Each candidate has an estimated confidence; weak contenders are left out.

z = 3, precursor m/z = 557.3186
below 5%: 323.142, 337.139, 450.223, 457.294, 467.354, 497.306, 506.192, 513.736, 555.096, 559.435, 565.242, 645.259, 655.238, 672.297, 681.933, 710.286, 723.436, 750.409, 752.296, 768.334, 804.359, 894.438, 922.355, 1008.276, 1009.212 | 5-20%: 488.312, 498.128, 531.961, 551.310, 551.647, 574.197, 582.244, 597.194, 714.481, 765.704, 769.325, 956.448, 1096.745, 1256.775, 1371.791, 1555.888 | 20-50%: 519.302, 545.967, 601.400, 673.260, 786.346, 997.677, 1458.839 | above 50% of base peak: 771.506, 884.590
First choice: NPSDC(cam)LLLGVLNVKK 99%
PTMs: carbamidomethylation on C5 | Calculated mass: 1668.9233 Da | Mass error: +6.4 ppm | Matched intensity: 30% | Backbone bonds with an ion: 7 of 14 | Protein match: Elicitin (P43SY_003512, A0AAD5L9D0) | Position in protein: 83-97 | Measured neutral mass: 1668.934 Da
Annotated peaks: 488.312 [y4] | 519.302 [y14^3] | 551.310 [p-H2O^3] | 551.647 [p-NH3^3] | 574.197 [b5] | 601.400 [y5] | 1096.745 [y10] | 1256.775 [y11] | 1371.791 [y12] | 1458.839 [y13] | 1555.888 [y14]

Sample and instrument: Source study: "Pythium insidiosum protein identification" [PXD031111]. Organism of origin: Pythium sp. PV So7. Conditions of this sample: strain: Pi-S; material: cell-free culture filtrate; medium: Sabouraud dextrose broth; time: 7 days; treatment: 37 °C (body temperature). Enzyme: trypsin. Spectra from Bruker Daltonics micrOTOF series.